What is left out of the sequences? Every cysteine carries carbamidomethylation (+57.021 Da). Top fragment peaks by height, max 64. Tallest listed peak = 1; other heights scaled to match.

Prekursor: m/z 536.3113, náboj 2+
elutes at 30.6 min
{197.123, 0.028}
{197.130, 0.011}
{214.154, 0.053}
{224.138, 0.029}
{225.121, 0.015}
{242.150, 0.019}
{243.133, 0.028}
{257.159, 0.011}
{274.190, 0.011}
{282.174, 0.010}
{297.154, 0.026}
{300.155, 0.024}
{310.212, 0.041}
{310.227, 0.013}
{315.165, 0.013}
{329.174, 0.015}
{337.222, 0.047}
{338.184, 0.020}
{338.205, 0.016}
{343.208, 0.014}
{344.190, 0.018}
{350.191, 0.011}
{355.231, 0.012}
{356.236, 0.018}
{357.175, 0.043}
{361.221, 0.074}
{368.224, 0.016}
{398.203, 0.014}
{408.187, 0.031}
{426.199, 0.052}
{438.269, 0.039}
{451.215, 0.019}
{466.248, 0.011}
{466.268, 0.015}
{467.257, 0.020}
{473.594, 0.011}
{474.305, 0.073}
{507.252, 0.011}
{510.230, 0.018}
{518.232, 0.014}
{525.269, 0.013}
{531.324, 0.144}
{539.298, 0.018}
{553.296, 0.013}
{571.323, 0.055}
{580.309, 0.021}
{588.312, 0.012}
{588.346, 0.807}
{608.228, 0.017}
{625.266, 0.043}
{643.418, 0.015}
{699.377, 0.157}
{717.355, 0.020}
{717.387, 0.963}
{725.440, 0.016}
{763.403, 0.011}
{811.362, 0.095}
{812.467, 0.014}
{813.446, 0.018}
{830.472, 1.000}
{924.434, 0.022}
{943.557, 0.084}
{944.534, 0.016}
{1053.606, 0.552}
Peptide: QIIEGGLSVR (confident)
Backbone bonds with an ion: 8 of 9 | Observed mass: 1070.608 Da | Stretches of unproven order: V9-R10
Peak assignments:
  274.190 y2
  361.221 y3
  474.305 y4
  531.324 y5
  588.346 y6
  717.387 y7
  830.472 y8
  943.557 y9
  242.150 b2
  355.231 b3
  257.159 y2-NH3
  343.208 y3-H2O
  344.190 y3-NH3
  571.323 y6-NH3
  699.377 y7-H2O
  350.191 y7-H2O^2
  812.467 y8-H2O
  813.446 y8-NH3
  224.138 b2-H2O
  225.121 b2-NH3
  337.222 b3-H2O
  338.205 b3-NH3
  466.268 b4-H2O
  467.257 b4-NH3
  580.309 b6-H2O
  214.154 a2
  243.133 int(IE)
  300.155 int(IEG)
  315.165 int(GGLS)
  357.175 int(IEGG)

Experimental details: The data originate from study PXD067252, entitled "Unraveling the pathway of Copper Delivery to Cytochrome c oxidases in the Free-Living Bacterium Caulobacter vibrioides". This sample is of Caulobacter vibrioides NA1000 origin. The sample: strain: NA1000; material: whole cells. The peptides result from digestion with trypsin. The instrument was timsTOF Pro.